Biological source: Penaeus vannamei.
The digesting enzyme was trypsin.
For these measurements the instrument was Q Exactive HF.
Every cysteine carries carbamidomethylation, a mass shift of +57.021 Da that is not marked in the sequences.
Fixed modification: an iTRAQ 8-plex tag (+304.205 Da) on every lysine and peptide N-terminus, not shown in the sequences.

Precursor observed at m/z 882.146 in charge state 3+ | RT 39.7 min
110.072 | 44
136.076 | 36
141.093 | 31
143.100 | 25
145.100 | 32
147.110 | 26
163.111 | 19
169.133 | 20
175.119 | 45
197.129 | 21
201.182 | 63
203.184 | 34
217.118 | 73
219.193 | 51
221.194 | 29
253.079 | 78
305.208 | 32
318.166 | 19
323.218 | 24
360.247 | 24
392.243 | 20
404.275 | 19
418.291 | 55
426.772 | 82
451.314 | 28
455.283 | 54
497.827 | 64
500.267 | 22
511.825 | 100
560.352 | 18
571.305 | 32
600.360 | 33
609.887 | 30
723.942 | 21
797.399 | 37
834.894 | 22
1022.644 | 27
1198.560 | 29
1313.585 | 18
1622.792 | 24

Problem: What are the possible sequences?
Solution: KDGIPVLDTGENPEAPMPR
Confidence: 0.99

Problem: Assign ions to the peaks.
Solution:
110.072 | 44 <?>
136.076 | 36 <?>
141.093 | 31 <?>
143.100 | 25 <?>
145.100 | 32 <?>
147.110 | 26 <?>
163.111 | 19 <?>
169.133 | 20 <?>
175.119 | 45 <y1>
197.129 | 21 <?>
201.182 | 63 <?>
203.184 | 34 <?>
217.118 | 73 <?>
219.193 | 51 <?>
221.194 | 29 <?>
253.079 | 78 <?>
305.208 | 32 <?>
318.166 | 19 <?>
323.218 | 24 <?>
360.247 | 24 <?>
392.243 | 20 <?>
404.275 | 19 <?>
418.291 | 55 <?>
426.772 | 82 <b2²⁺>
451.314 | 28 <?>
455.283 | 54 <b3²⁺>
497.827 | 64 <?>
500.267 | 22 <y4>
511.825 | 100 <b4²⁺>
560.352 | 18 <b5²⁺>
571.305 | 32 <y5>
600.360 | 33 <?>
609.887 | 30 <b6²⁺>
723.942 | 21 <b8²⁺>
797.399 | 37 <y7>
834.894 | 22 <?>
1022.644 | 27 <b4>
1198.560 | 29 <y11>
1313.585 | 18 <y12>
1622.792 | 24 <y15>